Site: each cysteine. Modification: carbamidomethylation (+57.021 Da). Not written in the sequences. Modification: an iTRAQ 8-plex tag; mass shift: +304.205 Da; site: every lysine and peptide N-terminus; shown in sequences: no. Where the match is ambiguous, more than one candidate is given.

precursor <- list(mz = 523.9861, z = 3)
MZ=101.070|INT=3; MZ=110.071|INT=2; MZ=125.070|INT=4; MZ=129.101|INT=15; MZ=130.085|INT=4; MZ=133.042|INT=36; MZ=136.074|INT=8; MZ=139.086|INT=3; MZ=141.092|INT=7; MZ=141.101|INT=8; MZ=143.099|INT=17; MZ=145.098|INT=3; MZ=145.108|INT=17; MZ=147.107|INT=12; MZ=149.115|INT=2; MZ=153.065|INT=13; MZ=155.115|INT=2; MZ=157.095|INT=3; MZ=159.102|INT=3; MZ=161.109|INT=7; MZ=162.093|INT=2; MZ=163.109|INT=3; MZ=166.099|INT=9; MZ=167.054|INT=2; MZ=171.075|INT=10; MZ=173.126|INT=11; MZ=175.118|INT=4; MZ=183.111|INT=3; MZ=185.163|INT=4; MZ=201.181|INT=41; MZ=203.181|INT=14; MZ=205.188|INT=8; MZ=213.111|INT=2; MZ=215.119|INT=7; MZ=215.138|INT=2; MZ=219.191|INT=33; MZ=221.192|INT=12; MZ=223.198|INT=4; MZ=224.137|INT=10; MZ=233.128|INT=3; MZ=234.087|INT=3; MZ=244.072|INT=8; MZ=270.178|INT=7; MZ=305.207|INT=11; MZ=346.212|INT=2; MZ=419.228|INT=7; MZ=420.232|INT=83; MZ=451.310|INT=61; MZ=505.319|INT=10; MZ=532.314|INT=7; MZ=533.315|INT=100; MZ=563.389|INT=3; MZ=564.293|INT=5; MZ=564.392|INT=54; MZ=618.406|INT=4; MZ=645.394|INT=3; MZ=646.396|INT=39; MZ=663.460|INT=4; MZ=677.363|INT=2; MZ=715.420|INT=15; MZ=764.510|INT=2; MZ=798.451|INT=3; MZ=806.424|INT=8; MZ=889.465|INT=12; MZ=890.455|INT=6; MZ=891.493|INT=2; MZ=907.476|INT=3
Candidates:
1. DLLCTVLK (0.99)
Mods: only the fixed ones | Chemical formula: C56[13C]14H124N16[15N]2O19S | Mass error: -3.6 ppm | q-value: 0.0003
Identified fragments: 133.042 is C(cam) immonium; 305.207 is whole tag; 420.232 is b_1; 451.310 is y_1; 505.319 is a_2; 533.315 is b_2; 564.392 is y_2; 618.406 is a_3; 646.396 is b_3; 663.460 is y_3; 764.510 is y_4; 806.424 is b_4; 889.465 is b_5-H2O; 907.476 is b_5

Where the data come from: Origin (species): Drosophila melanogaster. Male reproductive systems (testis, accessory gland, ejaculatory duct and bulb) dissected; proteins extracted, digested, iTRAQ-labelled, phosphopeptides enriched with TiO2; LC-MS/MS on Q Exactive HF. The sample: material: male reproductive system (testis, accessory gland, ejaculatory duct, ejaculatory bulb); extract: TiO2 phosphopeptide enrichment; mixed conditions: Wolbachia wMel-infected and uninfected males, 3 replicates each. Peptides were generated by digestion with trypsin. Instrument = Q Exactive HF; fragmentation = HCD.